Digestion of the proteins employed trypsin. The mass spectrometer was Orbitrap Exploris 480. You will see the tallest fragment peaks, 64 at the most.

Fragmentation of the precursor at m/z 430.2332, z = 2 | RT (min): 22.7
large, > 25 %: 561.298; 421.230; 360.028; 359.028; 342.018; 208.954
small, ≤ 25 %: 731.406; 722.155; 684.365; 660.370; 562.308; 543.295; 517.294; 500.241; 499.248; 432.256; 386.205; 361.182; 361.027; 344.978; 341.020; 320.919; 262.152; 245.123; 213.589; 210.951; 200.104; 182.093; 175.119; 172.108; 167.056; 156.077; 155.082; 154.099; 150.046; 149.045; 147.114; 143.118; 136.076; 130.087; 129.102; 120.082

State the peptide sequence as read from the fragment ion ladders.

Precursor m/z 430.2332, charge 2+, neutral mass 858.452 Da.

Starting from water plus a proton (19.018), the y series reads from the C-terminus:
y1 175.119: +156.101 = R
y2 262.152: +87.033 = S
y4 432.256: +170.104 = a gap consistent with A + V, or G + L/I
y5 561.298: +129.042 = E
y6 660.370: +99.072 = V
y7 731.406: +71.036 = A
Taking the last y ion from MH+ leaves 128.05 = Q

From these steps alone: QAVE<gap 170.104>SR.

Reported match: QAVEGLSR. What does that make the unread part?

Gap 170.104 -> GL (170.106)
Its calculated mass is 858.456 Da, and the precursor gives 858.452.

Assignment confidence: 99%
Interpreted peaks: 421.230 p-H2O 2+ | 561.298 y5 | 432.256 y4 | 660.370 y6 | 182.093 b2-H2O | 175.119 y1 | 731.406 y7 | 245.123 y2-NH3 | 200.104 b2 | 543.295 y5-H2O | 262.152 y2 | 172.108 a2